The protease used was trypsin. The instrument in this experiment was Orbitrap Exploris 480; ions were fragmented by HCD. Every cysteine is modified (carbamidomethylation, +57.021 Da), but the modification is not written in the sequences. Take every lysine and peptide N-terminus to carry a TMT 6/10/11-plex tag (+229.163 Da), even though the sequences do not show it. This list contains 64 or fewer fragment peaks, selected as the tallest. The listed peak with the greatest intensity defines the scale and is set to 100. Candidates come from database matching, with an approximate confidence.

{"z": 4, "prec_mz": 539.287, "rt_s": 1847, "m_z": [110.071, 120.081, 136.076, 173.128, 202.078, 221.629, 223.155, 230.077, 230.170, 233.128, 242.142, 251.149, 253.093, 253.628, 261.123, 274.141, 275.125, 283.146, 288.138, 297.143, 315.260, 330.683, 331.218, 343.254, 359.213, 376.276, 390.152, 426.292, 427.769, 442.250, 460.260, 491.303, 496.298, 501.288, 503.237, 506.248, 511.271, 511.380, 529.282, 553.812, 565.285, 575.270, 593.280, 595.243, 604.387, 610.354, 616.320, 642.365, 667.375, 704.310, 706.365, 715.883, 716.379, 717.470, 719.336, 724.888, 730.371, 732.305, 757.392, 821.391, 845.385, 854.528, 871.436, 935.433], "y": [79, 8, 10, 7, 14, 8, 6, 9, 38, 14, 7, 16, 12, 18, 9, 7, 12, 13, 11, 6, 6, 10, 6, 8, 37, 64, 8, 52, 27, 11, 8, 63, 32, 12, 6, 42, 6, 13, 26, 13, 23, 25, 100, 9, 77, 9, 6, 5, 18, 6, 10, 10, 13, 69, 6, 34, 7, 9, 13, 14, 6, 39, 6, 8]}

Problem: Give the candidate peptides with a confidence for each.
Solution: EM[Oxidation]SLDNLDHHLLDK (prob. 99%)

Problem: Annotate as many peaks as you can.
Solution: y1 = 376.276 | y2 = 491.303 | y3 = 604.387 | y4 = 717.470 | y5 = 854.528 | y5 2+ = 427.769 | y6 2+ = 496.298 | y7 2+ = 553.812 | y8 2+ = 610.354 | y9 2+ = 667.375 | y10 2+ = 724.888 | b1 = 359.213 | b2 = 506.248 | b3 = 593.280 | b4 = 706.365 | b5 = 821.391 | b6 = 935.433 | b10 2+ = 719.336 | y10-H2O 2+ = 715.883 | y10-NH3 2+ = 716.379 | b2-CH4SO = 442.250 | b3-CH4SO = 529.282 | b3-H2O = 575.270 | b4-CH4SO = 642.365 | b5-CH4SO = 757.392 | b6-CH4SO = 871.436 | a1 = 331.218 | a3 = 565.285 | internal-HL-CO = 223.155 | internal-DN = 230.077 | internal-HL = 251.149 | internal-DH = 253.093 | internal-HH = 275.125 | internal-DHH = 390.152 | internal-LDHH = 503.237 | immonium H = 110.071 | tag ion = 230.170

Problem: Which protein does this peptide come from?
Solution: DUF1015 domain-containing protein (EG352_01605, A0AAD1DUU0, Chryseobacterium indologenes), residues 313 to 326 (not unique: other genes encoding it, 4).

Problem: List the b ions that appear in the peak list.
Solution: b1, b2, b3, b4, b5, b6 and b10.